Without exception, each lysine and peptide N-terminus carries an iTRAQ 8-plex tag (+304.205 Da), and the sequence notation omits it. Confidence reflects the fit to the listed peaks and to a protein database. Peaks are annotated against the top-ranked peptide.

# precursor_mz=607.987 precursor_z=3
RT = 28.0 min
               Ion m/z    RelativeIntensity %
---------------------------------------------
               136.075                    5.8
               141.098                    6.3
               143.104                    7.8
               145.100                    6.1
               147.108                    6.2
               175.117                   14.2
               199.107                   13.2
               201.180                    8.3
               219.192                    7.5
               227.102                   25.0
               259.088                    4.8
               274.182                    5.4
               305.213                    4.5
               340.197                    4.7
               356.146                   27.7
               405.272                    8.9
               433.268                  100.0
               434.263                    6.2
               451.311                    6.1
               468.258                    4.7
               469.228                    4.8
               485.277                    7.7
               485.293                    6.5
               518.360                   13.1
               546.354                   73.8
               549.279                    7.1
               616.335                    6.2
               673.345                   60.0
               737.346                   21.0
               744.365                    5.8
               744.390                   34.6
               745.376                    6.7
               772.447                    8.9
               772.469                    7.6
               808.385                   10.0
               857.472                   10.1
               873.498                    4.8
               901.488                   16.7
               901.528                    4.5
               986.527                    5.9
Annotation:
| m/z | ion |
|---|---|
| 175.117 | y1 +R |
| 274.182 | y2 +V |
| 549.279 | y4 +QM[Oxidation] |
| 737.346 | y6 +GM |
| 808.385 | y7 +A |
| 433.268 | b1 +Q |
| 546.354 | b2 +I |
| 772.447 | b4 +PE |
| 901.488 | b5 +E |
| 485.277 | y4-CH4SO |
| 673.345 | y6-CH4SO |
| 405.272 | a1 |
| 518.360 | a2 |
| 873.498 | a5 |
| 199.107 | internal PE-CO |
| 227.102 | internal PE |
| 356.146 | internal PEE |
| 469.228 | internal IPEE |
| 305.213 | whole tag |
Potential peptides:
* QIPEELAGMQM[Oxidation]VR 95%
Elemental formula: C70[13C]7H132N21[15N]O24S2; Explained intensity: 72%; Protein match: ABC transporter substrate-binding protein (TEU_08000, A0A097QUX1); Residues: 123-135; Residues the ladder does not order: P3-E4, G8-M9, Q10-M11

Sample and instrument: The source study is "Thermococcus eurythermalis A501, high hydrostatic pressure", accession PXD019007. The sample is from Thermococcus eurythermalis. Sample conditions: strain: A501; material: cells; medium: Thermococcales rich medium; genome: CP008887-CP008888. Proteins were cut into peptides with trypsin. Measurements were performed with TripleTOF 5600 as the instrument.